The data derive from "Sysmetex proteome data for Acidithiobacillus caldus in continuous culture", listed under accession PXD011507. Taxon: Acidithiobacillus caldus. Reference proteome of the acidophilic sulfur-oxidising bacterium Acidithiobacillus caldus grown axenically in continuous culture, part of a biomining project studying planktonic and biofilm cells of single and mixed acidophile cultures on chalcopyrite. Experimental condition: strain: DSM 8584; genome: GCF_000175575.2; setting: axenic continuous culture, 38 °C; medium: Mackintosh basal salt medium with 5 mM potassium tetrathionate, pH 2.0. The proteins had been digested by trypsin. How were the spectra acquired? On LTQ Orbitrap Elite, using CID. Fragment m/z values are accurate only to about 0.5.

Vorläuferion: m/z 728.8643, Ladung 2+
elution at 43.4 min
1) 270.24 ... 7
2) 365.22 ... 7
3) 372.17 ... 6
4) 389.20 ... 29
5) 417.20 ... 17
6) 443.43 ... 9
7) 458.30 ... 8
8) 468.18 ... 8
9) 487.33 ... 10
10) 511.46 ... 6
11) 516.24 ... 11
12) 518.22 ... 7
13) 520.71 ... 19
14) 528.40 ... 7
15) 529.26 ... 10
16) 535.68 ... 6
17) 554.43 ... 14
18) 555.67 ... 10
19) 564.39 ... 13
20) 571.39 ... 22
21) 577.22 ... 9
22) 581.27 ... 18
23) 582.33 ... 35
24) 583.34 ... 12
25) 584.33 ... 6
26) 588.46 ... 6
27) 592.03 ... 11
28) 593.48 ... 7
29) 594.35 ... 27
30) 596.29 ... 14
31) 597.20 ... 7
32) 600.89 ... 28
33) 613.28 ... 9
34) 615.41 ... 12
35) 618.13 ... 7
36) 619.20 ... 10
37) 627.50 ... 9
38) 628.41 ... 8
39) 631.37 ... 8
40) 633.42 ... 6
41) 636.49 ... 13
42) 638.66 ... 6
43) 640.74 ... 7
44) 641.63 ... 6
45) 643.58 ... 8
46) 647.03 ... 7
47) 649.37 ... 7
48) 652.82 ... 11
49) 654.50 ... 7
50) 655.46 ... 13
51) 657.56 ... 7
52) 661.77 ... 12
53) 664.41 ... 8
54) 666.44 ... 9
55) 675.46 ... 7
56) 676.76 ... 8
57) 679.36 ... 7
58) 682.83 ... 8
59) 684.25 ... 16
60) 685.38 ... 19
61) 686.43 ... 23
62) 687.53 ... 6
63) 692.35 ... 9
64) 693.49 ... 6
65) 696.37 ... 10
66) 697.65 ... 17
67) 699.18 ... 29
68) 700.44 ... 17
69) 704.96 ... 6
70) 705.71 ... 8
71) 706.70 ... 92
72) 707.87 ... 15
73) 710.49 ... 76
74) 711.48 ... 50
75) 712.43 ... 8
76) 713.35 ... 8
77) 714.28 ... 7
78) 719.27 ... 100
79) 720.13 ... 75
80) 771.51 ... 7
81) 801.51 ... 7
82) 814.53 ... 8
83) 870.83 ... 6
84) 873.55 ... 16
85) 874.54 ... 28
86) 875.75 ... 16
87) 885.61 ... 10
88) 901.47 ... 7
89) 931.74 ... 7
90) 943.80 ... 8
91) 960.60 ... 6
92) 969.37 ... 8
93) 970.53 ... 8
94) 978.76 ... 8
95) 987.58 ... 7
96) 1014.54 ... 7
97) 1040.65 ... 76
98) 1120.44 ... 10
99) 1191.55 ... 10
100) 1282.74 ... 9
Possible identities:
* GPDFPEQAQQLAR: confident
Molecular formula: C63H97N19O21
Monoisotopic mass: 1455.7106 Da
Backbone bonds with an ion: 8 of 12
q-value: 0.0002
Stretches of unproven order: P2-D3, P5-E6, Q10-A12
Assigned peaks: y4 (487.33); y5 (615.41); y6 (686.43); y7 (814.53); y9 (1040.65); y9^2 (520.71); y10^2 (594.35); y12^2 (700.44); b3 (270.24); b4 (417.20); b7 (771.51); b9 (970.53); b12 (1282.74); a4 (389.20); y6 iso1 (687.53)